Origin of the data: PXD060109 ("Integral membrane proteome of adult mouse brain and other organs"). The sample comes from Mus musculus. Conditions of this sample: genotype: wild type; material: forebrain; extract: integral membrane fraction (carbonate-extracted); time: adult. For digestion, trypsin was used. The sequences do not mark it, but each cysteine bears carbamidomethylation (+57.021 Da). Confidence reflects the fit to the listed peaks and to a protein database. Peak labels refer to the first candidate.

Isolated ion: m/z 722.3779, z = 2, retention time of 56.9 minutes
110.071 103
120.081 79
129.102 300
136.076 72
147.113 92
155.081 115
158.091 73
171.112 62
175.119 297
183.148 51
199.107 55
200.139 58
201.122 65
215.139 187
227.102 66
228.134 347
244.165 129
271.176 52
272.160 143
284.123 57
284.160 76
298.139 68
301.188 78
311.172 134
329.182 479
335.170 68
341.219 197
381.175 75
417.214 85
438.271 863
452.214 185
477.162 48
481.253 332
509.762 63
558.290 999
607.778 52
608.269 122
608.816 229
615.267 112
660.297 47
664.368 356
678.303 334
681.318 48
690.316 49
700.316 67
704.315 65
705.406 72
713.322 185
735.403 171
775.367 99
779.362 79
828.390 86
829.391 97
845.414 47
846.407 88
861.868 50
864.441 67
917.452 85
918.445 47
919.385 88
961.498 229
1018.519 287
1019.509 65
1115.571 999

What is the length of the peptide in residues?
The peptide has 15 residues.

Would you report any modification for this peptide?
No modification to report.

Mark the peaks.
y(1) +K = 147.113 | y(2) +P = 244.165 | y(3) +P = 341.219 | y(4) +P = 438.271 | y(6) +PE = 664.368 | y(7) +A = 735.403 | y(8) +E = 864.441 | y(9) +P = 961.498 | y(9)^2 = 481.253 | y(10) +G = 1018.519 | y(10)^2 = 509.762 | y(11) +P = 1115.571 | y(11)^2 = 558.290 | y(12)^2 +T = 608.816 | b(3) +GGI = 228.134 | b(4) +T = 329.182 | y(1)-18 = 129.102 | b(4)-18 = 311.172 | a(3) = 200.139 | a(4) = 301.188 | int. PG = 155.081 | int. GI = 171.112 | int. TP = 199.107 | int. IT = 215.139 | int. PE = 227.102 | int. GIT = 272.160 | int. GPE = 284.123 | int. PEA = 298.139 | int. PGPE = 381.175 | int. PGPEA = 452.214

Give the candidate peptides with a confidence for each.
GGITPGPEAPEPPPK (99%)

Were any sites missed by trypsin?
No missed cleavages.

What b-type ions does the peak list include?
b3 and b4.